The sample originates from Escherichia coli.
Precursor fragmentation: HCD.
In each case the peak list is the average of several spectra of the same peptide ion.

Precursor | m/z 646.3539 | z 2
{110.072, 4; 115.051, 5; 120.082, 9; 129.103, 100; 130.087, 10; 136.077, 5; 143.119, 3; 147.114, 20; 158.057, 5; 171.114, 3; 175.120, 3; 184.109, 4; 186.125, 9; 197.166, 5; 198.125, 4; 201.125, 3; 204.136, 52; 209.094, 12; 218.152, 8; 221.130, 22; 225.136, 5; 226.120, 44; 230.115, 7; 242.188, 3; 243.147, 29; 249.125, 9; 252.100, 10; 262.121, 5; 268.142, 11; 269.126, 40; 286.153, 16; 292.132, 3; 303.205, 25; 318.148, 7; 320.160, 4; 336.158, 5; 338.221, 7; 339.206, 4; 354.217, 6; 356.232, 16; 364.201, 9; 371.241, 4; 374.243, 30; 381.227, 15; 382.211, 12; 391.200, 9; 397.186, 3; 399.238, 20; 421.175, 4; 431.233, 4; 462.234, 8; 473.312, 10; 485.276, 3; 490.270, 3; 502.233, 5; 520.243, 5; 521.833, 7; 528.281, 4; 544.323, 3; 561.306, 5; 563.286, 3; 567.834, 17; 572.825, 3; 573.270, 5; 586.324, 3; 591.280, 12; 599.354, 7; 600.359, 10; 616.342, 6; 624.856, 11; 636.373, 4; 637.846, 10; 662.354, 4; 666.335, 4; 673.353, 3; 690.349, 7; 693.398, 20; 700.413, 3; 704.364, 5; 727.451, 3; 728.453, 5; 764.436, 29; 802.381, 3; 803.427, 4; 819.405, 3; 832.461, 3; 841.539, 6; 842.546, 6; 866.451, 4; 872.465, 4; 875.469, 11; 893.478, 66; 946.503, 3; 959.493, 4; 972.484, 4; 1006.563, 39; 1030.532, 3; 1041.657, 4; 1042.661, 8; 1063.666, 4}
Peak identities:
- 147.114: y(1) +K
- 204.136: y(2) +G
- 303.205: y(3) +V
- 374.243: y(4) +A
- 473.312: y(5) +V
- 636.373: y(6) +Y
- 693.398: y(7) +G
- 764.436: y(8) +A
- 893.478: y(9) +E
- 1006.563: y(10) +I
- 567.834: y(11) 2+ +K
- 158.057: b(1) +(+43.01)-N
- 286.153: b(2) +K
- 399.238: b(3) +I
- 528.281: b(4) +E
- 819.405: b(7) +AGY
- 129.103: y(1)-H2O
- 130.087: y(1)-NH3
- 186.125: y(2)-H2O
- 356.232: y(4)-H2O
- 875.469: y(9)-H2O
- 268.142: b(2)-H2O
- 269.126: b(2)-NH3
- 381.227: b(3)-H2O
- 382.211: b(3)-NH3
- 320.160: b(6)-NH3 2+
- 802.381: b(7)-NH3
- 972.484: b(9)-NH3
- 371.241: a(3)
- 637.846: precursor-NH3 2+
- 143.119: internal-VA-CO
- 171.114: internal-VA
- 242.188: internal-KI
- 292.132: internal-AGY
- 391.200: internal-AGYV
- 421.175: internal-EAGY
- 136.077: imm. Y
Candidates, best first:
  (+43.01)-NKIEAGYVAVGK (98%)
Modified residues: carbamylation on the N-terminus; Chemical formula: C57H94N16O18; Calculated mass: 1290.6932 Da; Intensity explained: 60%